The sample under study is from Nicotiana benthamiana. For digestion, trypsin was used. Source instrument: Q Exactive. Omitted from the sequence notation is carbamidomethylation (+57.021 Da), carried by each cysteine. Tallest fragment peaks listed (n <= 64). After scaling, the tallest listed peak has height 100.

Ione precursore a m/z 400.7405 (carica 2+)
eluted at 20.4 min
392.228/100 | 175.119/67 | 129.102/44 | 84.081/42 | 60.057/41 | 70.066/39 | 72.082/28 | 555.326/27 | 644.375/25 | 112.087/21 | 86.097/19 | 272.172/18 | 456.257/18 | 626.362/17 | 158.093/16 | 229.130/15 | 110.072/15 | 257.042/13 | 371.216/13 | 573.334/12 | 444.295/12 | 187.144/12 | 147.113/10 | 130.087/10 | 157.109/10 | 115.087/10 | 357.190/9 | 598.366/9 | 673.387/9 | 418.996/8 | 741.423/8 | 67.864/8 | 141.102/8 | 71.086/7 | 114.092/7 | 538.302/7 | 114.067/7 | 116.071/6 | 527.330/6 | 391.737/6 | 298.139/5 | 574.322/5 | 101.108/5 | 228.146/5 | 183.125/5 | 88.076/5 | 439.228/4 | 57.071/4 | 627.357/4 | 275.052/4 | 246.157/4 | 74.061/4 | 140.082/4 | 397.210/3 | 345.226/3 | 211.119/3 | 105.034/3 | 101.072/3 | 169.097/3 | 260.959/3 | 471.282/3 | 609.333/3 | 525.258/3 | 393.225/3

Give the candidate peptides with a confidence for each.
RAEVVAR (99%)

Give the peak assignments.
72.08	imm. V
112.09	imm. R-NH3
157.11	y1-H2O
158.09	y1-NH3
175.12	y1
211.12	b2-NH3
228.15	b2
229.13	y2-NH3
246.16	y2
345.23	y3
357.19	b3
391.74	precursor-H2O 2+
392.23	precursor-NH3 2+
439.23	b4-NH3
444.30	y4
456.26	b4
527.33	a5
538.30	b5-NH3
555.33	b5
573.33	y5
598.37	a6
609.33	b6-NH3
626.36	b6
644.38	y6

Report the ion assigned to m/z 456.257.
Ion: b4. m/z: 456.257. Corresponds to the first 4 residues (RAEV), charge 1+.

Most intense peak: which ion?
What appears at m/z 392.228 is precursor-NH3 2+, namely the whole peptide after loss of ammonia.